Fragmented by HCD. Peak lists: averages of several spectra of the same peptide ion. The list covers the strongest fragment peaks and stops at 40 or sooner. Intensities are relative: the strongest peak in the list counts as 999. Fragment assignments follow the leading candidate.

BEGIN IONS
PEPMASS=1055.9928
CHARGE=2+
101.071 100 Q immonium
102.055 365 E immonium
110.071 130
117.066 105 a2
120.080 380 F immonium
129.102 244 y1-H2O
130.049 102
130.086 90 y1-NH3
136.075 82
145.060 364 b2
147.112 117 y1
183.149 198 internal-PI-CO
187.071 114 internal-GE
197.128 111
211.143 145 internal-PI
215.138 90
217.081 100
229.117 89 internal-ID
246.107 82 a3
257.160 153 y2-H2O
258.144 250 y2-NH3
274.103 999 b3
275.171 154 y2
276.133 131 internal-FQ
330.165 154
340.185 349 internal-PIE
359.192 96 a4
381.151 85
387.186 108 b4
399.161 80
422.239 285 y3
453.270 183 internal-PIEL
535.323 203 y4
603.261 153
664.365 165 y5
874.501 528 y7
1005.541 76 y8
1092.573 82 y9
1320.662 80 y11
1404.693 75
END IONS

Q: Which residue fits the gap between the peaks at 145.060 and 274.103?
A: Peak-to-peak difference 129.043; matches glutamate (E), residue mass 129.043.

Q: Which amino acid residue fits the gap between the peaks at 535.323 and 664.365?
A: Gap of 129.042 observed, consistent with residue mass 129.043 for glutamate (E).

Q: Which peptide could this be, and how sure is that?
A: SGEIDMT[+57.0215]NNSMPIELFQK
Confidence: 99%
Alternatives: none close

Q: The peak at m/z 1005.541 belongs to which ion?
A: That's y8 at m/z 1005.541, in other words the last 8 residues (MPIELFQK), charge 1+.

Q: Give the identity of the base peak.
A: What appears at m/z 274.103 is b3, namely the first 3 residues (SGE), charge 1+.